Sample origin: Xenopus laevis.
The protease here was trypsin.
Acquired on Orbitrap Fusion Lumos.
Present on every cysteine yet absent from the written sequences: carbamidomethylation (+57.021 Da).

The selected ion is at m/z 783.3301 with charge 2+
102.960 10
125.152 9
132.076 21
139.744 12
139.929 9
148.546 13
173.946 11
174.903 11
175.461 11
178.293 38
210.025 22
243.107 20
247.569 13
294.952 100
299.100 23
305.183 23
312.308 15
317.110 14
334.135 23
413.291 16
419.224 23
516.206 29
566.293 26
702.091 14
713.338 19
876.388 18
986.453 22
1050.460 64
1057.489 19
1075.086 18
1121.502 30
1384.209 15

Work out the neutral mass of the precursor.
Taking the proton mass 1.00728 off the m/z and then multiplying by 2 gives 1564.646 Da.

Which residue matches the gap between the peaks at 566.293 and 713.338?
The observed gap, 147.045, agrees with the residue mass of methionine (M) with oxidation, 147.035.

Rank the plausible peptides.
DSNQASSYM[Oxidation]FGGTGK
Estimated confidence: confident, 99%

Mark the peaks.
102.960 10 ?
125.152 9 ?
132.076 21 ?
139.744 12 ?
139.929 9 ?
148.546 13 ?
173.946 11 ?
174.903 11 ?
175.461 11 ?
178.293 38 ?
210.025 22 ?
243.107 20 ?
247.569 13 ?
294.952 100 ?
299.100 23 b3-H2O
305.183 23 y3
312.308 15 ?
317.110 14 b3
334.135 23 ?
413.291 16 ?
419.224 23 y5
516.206 29 b5
566.293 26 y6
702.091 14 ?
713.338 19 y7
876.388 18 y8
986.453 22 ?
1050.460 64 y10
1057.489 19 ?
1075.086 18 ?
1121.502 30 y11
1384.209 15 ?

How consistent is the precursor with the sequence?
Theory gives m/z 783.3305; the error is then -0.5 ppm.

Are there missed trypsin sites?
None present.

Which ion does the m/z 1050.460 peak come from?
mz=1050.460; ion=y10; description=the last 10 residues (SSYMFGGTGK), charge 1+

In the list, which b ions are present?
b3 and b5.